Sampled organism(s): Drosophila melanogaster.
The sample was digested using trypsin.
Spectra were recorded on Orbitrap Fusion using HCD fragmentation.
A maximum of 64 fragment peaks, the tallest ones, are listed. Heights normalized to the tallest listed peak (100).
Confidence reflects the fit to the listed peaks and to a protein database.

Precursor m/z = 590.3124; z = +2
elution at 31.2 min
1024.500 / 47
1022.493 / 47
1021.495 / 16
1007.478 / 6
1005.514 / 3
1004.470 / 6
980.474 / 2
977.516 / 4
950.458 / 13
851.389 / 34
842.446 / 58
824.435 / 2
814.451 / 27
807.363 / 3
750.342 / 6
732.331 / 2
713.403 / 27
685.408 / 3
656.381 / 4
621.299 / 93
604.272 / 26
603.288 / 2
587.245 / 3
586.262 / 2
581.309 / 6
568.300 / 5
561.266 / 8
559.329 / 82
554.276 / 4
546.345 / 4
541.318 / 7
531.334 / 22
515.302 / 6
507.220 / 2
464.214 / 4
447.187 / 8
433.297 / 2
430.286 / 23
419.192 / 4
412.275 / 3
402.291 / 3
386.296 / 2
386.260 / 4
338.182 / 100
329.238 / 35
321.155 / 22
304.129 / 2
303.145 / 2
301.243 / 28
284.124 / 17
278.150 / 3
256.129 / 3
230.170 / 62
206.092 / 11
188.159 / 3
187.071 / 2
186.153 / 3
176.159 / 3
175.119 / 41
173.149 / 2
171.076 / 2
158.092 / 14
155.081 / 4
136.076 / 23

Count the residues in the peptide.
Residues: 8.

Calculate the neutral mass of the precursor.
In daltons, 1178.610, from (m/z − 1.00728) × 2.

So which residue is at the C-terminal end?
Arginine, symbol R.

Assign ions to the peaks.
175.119 -> y1+ | 338.182 -> y2+ | 621.299 -> y5+ | 750.342 -> y6+ | 851.389 -> y7+ | 329.238 -> b1+ | 430.286 -> b2+ | 559.329 -> b3+ | 656.381 -> b4+ | 713.403 -> b5+ | 842.446 -> b6+ | 1005.514 -> b7+ | 158.092 -> y1-NH3+ | 321.155 -> y2-NH3+ | 507.220 -> y4-NH3+ | 603.288 -> y5-H2O+ | 604.272 -> y5-NH3+ | 732.331 -> y6-H2O+ | 412.275 -> b2-H2O+ | 541.318 -> b3-H2O+ | 824.435 -> b6-H2O+ | 301.243 -> a1+ | 402.291 -> a2+ | 531.334 -> a3+ | 685.408 -> a5+ | 814.451 -> a6+ | 977.516 -> a7+ | 581.309 -> parent-H2O++ | 155.081 -> int. PG | 187.071 -> int. GE | 284.124 -> int. EPG | 447.187 -> int. PGEY | 136.076 -> Imm-Y | 230.170 -> whole tag

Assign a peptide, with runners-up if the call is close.
[TMT6plex]-VTEPGEYR
Estimated probability: 0.99
Competing matches: none found

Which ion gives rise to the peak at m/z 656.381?
The peak at m/z 656.381 is b4+: the first 4 residues (VTEP), charge 1+.